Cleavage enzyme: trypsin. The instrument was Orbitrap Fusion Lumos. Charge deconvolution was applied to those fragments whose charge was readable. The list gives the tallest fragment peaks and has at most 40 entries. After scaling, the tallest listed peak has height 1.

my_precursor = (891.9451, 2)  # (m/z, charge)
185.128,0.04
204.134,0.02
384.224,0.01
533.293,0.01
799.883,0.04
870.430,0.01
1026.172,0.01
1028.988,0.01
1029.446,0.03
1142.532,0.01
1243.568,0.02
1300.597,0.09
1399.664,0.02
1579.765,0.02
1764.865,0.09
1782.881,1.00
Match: AIAQVGTISANSDETVGK and a sodium ion in place of a proton (+21.982 Da), position not fixed by the fragments [0.40]
Annotation:
* 185.128 = b2
* 204.134 = y2
* 384.224 = b4
* 533.293 = y5
* 799.883 = y16++
* 1029.446 = y10
* 1142.532 = y11
* 1243.568 = y12
* 1300.597 = y13
* 1399.664 = y14
* 1579.765 = b16
* 1782.881 = precursor